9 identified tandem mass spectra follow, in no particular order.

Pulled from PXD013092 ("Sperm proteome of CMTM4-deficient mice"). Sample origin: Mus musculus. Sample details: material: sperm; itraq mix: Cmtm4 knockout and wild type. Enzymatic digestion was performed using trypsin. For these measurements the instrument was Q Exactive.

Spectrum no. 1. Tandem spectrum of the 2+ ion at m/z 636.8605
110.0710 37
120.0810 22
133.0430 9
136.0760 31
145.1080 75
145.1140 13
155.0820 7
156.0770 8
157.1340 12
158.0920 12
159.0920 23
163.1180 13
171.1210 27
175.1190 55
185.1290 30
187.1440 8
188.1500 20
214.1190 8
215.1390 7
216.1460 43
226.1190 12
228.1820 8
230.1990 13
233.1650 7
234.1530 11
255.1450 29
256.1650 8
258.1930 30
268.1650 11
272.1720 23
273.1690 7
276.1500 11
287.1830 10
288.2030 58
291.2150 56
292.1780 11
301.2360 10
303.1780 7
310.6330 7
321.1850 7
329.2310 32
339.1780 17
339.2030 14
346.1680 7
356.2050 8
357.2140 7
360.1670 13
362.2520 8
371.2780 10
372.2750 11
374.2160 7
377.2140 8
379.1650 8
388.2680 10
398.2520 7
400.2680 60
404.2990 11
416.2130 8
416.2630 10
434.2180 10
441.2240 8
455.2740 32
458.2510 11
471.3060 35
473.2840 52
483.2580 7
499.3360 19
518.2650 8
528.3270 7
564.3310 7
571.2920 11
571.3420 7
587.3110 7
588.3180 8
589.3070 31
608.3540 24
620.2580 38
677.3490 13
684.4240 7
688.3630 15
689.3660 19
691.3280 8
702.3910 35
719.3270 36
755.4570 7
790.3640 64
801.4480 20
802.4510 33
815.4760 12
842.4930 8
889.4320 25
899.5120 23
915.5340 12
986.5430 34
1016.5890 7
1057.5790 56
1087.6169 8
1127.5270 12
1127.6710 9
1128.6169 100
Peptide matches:
- (itraq4)-AASGSALLWPR (99%)
Cleavages seen: 10 of 10
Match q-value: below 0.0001
Organism: Mus musculus
Order not fixed by the main ion series: none
Assigned peaks: {"cleaved tag": 145.1080, "y1-NH3": 158.0920, "immonium W": 159.0920, "y1": 175.1190, "a1": 188.1500, "b1": 216.1460, "y2-NH3": 255.1450, "y2": 272.1720, "b2": 287.1830, "b3-H2O": 356.2050, "b3": 374.2160, "y3-NH3": 441.2240, "y3": 458.2510, "b5": 518.2650, "b6-H2O": 571.2920, "b6": 589.3070, "y5": 684.4240, "b7": 702.3910, "y6": 755.4570, "b8": 815.4760, "y7": 842.4930, "y8": 899.5120, "y9": 986.5430, "y10": 1057.5790}

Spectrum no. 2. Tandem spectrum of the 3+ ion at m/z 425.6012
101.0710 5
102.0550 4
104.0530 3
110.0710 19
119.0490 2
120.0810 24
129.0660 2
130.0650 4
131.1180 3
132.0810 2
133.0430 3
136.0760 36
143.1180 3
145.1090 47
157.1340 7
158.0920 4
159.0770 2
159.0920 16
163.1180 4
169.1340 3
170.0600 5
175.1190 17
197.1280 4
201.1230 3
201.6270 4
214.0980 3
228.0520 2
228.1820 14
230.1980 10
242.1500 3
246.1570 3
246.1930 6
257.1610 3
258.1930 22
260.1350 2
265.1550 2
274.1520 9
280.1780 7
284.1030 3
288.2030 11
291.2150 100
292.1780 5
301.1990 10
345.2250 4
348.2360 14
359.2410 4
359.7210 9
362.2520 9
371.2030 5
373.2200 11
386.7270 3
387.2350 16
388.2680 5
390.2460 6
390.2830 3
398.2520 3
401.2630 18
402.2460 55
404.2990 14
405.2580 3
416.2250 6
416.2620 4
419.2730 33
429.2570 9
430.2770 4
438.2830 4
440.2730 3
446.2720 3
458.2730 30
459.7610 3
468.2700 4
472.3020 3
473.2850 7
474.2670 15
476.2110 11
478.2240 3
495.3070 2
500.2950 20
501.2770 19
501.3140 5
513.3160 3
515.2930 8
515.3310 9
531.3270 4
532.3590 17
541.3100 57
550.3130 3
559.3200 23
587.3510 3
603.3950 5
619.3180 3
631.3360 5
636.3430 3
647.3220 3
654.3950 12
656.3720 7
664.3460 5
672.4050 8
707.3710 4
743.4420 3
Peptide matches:
- (itraq4)-LEATLALQK(itraq4) (99%)
Cleavages seen: 8 of 8
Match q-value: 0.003
Organism: Mus musculus
Order not fixed by the main ion series: none
Assigned peaks: {"immonium Q": 101.0710, "immonium E": 102.0550, "cleaved tag": 145.1090, "y2-NH3^2": 201.6270, "a1": 230.1980, "int(LQ)": 242.1500, "b1": 258.1930, "y1": 291.2150, "a2": 359.2410, "b2": 387.2350, "y2-H2O": 401.2630, "y2-NH3": 402.2460, "y2": 419.2730, "a3": 430.2770, "b3": 458.2730, "y3-NH3": 515.3310, "a4": 531.3270, "y3": 532.3590, "b4-H2O": 541.3100, "b4": 559.3200, "y4": 603.3950, "b5-H2O": 654.3950, "b5": 672.4050, "b6": 743.4420}

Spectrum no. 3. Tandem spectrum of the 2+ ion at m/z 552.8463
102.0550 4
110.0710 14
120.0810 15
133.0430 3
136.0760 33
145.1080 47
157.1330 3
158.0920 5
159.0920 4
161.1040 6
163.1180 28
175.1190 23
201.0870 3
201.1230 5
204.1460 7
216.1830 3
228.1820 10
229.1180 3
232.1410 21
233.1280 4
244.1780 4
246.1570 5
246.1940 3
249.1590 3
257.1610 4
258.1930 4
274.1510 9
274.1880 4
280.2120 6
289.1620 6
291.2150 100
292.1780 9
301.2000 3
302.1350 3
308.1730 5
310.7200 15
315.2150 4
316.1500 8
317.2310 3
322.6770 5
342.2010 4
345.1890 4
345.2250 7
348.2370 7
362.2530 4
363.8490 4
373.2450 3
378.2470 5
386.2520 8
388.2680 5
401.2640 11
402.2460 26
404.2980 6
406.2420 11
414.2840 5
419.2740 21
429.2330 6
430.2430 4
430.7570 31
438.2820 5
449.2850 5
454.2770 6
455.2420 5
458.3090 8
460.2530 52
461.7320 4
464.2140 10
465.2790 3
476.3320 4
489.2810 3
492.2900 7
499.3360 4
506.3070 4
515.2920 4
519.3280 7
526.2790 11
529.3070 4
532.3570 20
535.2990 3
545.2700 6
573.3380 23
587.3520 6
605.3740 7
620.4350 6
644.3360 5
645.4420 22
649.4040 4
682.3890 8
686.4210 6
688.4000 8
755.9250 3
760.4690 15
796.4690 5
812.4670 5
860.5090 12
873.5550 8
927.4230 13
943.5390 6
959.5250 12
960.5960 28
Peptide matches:
- (itraq4)-SIDLIQK(itraq4) (95%)
Cleavages seen: 6 of 6
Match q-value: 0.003
Order not fixed by the main ion series: none
Assigned peaks: {"cleaved tag": 145.1080, "a1": 204.1460, "b1": 232.1410, "y1-NH3": 274.1880, "y1": 291.2150, "a2": 317.2310, "int(IDL)": 342.2010, "b2": 345.2250, "y2-H2O": 401.2640, "y2-NH3": 402.2460, "y2": 419.2740, "b3": 460.2530, "y3": 532.3570, "b4": 573.3380, "y4": 645.4420, "b5": 686.4210, "y5": 760.4690, "b6-H2O": 796.4690, "y6": 873.5550}

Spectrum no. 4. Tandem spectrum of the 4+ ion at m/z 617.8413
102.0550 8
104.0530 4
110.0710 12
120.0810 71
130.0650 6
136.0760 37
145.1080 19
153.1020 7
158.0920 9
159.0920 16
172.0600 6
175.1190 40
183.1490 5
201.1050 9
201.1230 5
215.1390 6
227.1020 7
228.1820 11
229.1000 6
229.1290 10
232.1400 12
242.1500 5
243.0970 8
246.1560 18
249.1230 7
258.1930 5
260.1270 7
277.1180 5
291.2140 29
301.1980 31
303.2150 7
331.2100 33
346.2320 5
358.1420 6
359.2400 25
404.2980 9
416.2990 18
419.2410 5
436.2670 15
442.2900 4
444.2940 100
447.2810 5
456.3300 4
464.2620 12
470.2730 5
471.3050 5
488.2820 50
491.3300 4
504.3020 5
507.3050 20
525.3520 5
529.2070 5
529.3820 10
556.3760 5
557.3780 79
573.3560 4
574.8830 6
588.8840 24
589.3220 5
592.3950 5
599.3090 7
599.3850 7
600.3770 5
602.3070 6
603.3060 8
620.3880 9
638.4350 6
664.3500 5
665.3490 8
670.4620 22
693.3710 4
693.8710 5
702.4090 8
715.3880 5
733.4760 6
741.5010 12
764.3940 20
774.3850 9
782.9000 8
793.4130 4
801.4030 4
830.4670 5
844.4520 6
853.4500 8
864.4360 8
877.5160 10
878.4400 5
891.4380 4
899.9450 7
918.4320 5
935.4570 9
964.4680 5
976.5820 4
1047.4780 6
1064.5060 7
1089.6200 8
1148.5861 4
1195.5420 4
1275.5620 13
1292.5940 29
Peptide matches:
- (itraq4)-SVLLLAYK(itraq4)PMEGNFEEIAR (99%)
Cleavages seen: 17 of 18
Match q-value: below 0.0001
Organism: Mus musculus
Order not fixed by the main ion series: F14-E15
Assigned peaks: {"immonium E": 102.0550, "immonium M": 104.0530, "immonium F": 120.0810, "immonium Y": 136.0760, "cleaved tag": 145.1080, "y1-NH3": 158.0920, "y1": 175.1190, "int(PM-CO)": 201.1050, "int(PM)": 229.1000, "y2-NH3": 229.1290, "b1": 232.1400, "y2": 246.1560, "int(FE-CO)": 249.1230, "int(FE)": 277.1180, "a2": 303.2150, "b2": 331.2100, "int(PME)": 358.1420, "y3": 359.2400, "a3": 416.2990, "int(YK(itraq4))": 436.2670, "b3": 444.2940, "y4-H2O": 470.2730, "y4": 488.2820, "int(AYK(itraq4))": 507.3050, "int(PMEGN)": 529.2070, "a4": 529.3820, "b4": 557.3780, "b8^2": 588.8840, "y5-H2O": 599.3090, "int(LAYK(itraq4))": 620.3880, "b5": 670.4620, "b6": 741.5010, "y6": 764.3940, "y12-NH3^2": 774.3850, "y12^2": 782.9000, "y13^2": 864.4360, "y7": 878.4400, "y14-NH3^2": 891.4380, "y14^2": 899.9450, "y8-NH3": 918.4320, "y8": 935.4570, "y9-NH3": 1047.4780, "y9": 1064.5060, "y10": 1195.5420, "y11-NH3": 1275.5620, "y11": 1292.5940}

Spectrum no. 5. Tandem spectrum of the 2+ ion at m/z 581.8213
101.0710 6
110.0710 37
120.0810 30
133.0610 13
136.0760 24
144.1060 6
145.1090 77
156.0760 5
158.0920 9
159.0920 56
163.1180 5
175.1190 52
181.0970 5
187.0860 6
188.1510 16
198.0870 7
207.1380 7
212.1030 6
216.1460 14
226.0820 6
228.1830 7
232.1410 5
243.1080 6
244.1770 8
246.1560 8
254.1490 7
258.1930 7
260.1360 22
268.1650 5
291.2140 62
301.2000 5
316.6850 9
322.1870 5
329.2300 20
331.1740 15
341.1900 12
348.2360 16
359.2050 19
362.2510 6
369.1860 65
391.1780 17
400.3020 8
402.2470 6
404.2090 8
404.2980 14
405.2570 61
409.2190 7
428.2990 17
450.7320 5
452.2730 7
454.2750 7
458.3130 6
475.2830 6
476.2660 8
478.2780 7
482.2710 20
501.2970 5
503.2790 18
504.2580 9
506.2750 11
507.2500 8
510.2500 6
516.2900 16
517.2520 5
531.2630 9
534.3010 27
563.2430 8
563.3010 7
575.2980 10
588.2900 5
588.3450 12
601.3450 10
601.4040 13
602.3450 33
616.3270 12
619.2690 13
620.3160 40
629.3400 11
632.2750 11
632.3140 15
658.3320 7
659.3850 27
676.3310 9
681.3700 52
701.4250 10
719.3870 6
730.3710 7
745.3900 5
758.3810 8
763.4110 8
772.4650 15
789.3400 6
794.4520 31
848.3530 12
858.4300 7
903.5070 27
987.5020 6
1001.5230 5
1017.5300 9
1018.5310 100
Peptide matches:
- (itraq4)-DMLATIQAR (90%)
Cleavages seen: 6 of 8
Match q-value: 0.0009
Organism: Mus musculus
Order not fixed by the main ion series: T5-Q7
Assigned peaks: {"immonium Q": 101.0710, "cleaved tag": 145.1090, "y1-NH3": 158.0920, "y1": 175.1190, "a1": 232.1410, "y2": 246.1560, "b1": 260.1360, "b2": 391.1780, "a3": 476.2660, "b3": 504.2580, "b4": 575.2980, "y5": 588.3450, "b5-H2O": 658.3320, "y6": 659.3850, "y7": 772.4650, "y8": 903.5070}

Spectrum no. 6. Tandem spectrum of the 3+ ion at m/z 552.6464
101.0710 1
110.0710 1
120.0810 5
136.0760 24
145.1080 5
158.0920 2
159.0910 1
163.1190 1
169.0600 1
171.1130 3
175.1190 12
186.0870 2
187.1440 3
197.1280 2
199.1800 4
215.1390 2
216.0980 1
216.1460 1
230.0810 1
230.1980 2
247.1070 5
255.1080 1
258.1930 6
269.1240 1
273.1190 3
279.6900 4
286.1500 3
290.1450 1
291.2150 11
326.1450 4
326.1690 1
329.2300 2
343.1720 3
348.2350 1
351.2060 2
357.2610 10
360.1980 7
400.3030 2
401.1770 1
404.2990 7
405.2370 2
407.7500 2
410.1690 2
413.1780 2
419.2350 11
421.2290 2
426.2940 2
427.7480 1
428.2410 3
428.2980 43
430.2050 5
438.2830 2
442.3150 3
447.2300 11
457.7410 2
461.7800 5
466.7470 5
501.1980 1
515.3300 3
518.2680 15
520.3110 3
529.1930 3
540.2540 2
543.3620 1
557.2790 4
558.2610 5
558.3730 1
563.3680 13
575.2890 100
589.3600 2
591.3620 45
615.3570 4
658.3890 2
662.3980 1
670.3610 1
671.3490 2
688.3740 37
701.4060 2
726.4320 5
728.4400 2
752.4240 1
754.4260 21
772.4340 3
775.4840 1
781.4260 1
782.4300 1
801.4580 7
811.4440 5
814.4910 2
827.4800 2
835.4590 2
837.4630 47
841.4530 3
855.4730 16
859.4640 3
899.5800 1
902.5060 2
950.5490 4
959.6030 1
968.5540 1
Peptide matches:
- (itraq4)-LVAYYTLIGASGQR (99%)
Cleavages seen: 12 of 13
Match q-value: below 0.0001
Organism: Mus musculus
Order not fixed by the main ion series: G12-Q13
Assigned peaks: {"immonium Q": 101.0710, "immonium Y": 136.0760, "cleaved tag": 145.1080, "y1-NH3": 158.0920, "int(VA)": 171.1130, "y1": 175.1190, "int(GQ)": 186.0870, "int(TL-CO)": 187.1440, "int(TL-H2O)": 197.1280, "int(TL)": 215.1390, "int(GAS)": 216.0980, "a1": 230.1980, "int(SGQ-H2O)": 255.1080, "b1": 258.1930, "int(SGQ)": 273.1190, "y2-NH3": 286.1500, "y3-NH3": 343.1720, "b2": 357.2610, "y3": 360.1980, "a3": 400.3030, "b3": 428.2980, "y4-NH3": 430.2050, "y4": 447.2300, "y5": 518.2680, "y6-H2O": 557.2790, "y6-NH3": 558.2610, "a4": 563.3680, "y6": 575.2890, "b4": 591.3620, "y7-H2O": 670.3610, "y7-NH3": 671.3490, "y7": 688.3740, "a5": 726.4320, "b5": 754.4260, "y8": 801.4580, "a6": 827.4800, "b6-H2O": 837.4630, "b6": 855.4730, "y9": 902.5060, "b7-H2O": 950.5490, "b7": 968.5540}

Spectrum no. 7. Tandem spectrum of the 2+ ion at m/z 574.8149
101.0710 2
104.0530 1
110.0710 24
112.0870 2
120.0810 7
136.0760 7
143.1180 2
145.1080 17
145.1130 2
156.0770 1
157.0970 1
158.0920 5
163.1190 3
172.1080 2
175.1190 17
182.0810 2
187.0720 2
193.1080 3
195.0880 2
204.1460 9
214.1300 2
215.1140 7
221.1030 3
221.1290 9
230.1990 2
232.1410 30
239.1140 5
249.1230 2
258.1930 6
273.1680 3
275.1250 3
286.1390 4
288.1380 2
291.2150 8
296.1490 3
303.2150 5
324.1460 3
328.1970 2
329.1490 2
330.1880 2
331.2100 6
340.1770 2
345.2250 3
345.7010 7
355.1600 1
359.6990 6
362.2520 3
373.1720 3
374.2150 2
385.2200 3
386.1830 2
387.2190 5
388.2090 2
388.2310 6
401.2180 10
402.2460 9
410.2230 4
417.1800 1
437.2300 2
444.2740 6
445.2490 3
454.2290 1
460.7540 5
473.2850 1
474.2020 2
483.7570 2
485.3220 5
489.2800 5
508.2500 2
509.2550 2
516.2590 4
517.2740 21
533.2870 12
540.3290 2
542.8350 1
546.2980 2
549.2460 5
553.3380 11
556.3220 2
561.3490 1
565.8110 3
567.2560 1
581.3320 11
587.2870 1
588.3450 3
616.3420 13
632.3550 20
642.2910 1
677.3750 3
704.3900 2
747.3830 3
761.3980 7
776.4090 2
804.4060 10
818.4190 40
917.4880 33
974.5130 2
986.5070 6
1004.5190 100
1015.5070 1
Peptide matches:
- (itraq4)-SVGEVMGIGR (99%)
Cleavages seen: 9 of 9
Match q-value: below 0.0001
Organism: Mus musculus
Order not fixed by the main ion series: none
Assigned peaks: {"immonium M": 104.0530, "immonium R-NH3": 112.0870, "cleaved tag": 145.1080, "int(VG)": 157.0970, "y1-NH3": 158.0920, "y1": 175.1190, "int(GE)": 187.0720, "a1": 204.1460, "y2-H2O": 214.1300, "y2-NH3": 215.1140, "b1": 232.1410, "int(VGE)": 286.1390, "int(VMG)": 288.1380, "a2": 303.2150, "y3-NH3": 328.1970, "b2": 331.2100, "y3": 345.2250, "y4-NH3": 385.2200, "b3": 388.2310, "y4": 402.2460, "int(GEVM)": 417.1800, "a4": 489.2800, "y5-NH3": 516.2590, "b4": 517.2740, "y5": 533.2870, "parent-H2O^2": 565.8110, "a5": 588.3450, "b5": 616.3420, "y6": 632.3550, "b6": 747.3830, "y7": 761.3980, "a7": 776.4090, "b7": 804.4060, "y8": 818.4190, "b8": 917.4880, "b9": 974.5130}

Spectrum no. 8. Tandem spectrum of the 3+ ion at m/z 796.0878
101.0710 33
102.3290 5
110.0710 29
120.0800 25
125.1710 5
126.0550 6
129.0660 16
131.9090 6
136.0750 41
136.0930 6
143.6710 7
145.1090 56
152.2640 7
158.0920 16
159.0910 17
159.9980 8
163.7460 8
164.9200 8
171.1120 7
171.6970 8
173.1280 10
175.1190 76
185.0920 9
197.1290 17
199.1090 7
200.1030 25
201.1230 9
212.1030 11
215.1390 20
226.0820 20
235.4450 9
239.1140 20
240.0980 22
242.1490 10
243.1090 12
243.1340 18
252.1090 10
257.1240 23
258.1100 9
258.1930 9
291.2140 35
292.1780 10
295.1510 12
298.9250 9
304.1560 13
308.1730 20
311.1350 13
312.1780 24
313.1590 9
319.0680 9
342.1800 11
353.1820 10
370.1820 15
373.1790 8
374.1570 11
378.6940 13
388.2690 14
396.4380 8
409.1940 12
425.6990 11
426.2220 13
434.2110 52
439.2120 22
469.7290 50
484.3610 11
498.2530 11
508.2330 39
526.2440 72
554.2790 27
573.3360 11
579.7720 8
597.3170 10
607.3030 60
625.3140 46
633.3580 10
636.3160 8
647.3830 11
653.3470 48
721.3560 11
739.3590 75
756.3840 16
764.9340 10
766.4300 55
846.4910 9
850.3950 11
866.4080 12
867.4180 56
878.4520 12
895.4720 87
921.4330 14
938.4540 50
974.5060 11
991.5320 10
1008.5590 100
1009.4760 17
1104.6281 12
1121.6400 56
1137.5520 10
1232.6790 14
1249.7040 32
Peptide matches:
- (itraq4)-YMSVNQAAQQLLEIVQNHR (99%)
Cleavages seen: 18 of 18
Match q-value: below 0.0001
Organism: Mus musculus
Order not fixed by the main ion series: none
Assigned peaks: {"immonium Q": 101.0710, "immonium H": 110.0710, "immonium Y": 136.0750, "cleaved tag": 145.1090, "y1-NH3": 158.0920, "y1": 175.1190, "int(QA)": 200.1030, "int(LE-CO)": 215.1390, "int(QL)": 242.1490, "int(NQ)": 243.1090, "int(LE)": 243.1340, "int(NH)": 252.1090, "int(QQ)": 257.1240, "y2-NH3": 295.1510, "b1": 308.1730, "y2": 312.1780, "int(VNQ)": 342.1800, "y3-NH3": 409.1940, "y3": 426.2220, "b2": 439.2120, "a3": 498.2530, "b3-H2O": 508.2330, "b3": 526.2440, "y4": 554.2790, "a4": 597.3170, "b4-H2O": 607.3030, "b4": 625.3140, "y5-NH3": 636.3160, "y5": 653.3470, "b5-H2O": 721.3560, "b5": 739.3590, "y6": 766.4300, "b6-NH3": 850.3950, "b6": 867.4180, "y7-NH3": 878.4520, "y7": 895.4720, "b7-NH3": 921.4330, "b7": 938.4540, "y17^2": 974.5060, "y8-NH3": 991.5320, "y8": 1008.5590, "b8": 1009.4760, "y9-NH3": 1104.6281, "y9": 1121.6400, "b9": 1137.5520, "y10-NH3": 1232.6790, "y10": 1249.7040}

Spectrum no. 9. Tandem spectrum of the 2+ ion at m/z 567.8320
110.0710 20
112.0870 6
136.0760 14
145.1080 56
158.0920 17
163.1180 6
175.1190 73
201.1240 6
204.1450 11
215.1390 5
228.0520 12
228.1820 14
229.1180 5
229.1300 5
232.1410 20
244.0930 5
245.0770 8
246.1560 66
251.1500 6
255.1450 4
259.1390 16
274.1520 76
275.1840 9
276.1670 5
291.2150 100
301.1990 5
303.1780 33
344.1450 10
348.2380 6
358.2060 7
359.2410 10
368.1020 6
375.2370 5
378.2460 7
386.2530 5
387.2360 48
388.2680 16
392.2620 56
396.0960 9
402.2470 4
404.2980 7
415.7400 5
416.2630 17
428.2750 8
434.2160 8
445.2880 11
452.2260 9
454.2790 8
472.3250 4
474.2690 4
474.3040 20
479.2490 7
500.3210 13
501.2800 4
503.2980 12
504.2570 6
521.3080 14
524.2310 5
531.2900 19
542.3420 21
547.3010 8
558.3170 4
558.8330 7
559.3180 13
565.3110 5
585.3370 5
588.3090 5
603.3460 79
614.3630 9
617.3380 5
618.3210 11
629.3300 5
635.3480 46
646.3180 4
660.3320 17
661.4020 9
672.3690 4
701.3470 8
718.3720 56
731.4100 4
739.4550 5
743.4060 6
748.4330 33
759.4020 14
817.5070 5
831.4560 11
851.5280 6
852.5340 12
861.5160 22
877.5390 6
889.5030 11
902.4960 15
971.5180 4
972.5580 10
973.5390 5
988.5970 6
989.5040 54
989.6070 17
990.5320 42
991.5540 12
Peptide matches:
- (itraq4)-EIINETK(itraq4) (99%)
Cleavages seen: 6 of 6
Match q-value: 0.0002
Organism: Mus musculus
Order not fixed by the main ion series: none
Assigned peaks: {"cleaved tag": 145.1080, "a1": 246.1560, "b1": 274.1520, "y1": 291.2150, "a2": 359.2410, "y2-NH3": 375.2370, "b2": 387.2360, "y2": 392.2620, "a3": 472.3250, "b3": 500.3210, "y3-H2O": 503.2980, "y3": 521.3080, "parent-H2O^2": 558.8330, "parent-NH3^2": 559.3180, "b4": 614.3630, "y4-H2O": 617.3380, "y4-NH3": 618.3210, "y4": 635.3480, "y5-NH3": 731.4100, "b5": 743.4060, "y5": 748.4330, "y6": 861.5160}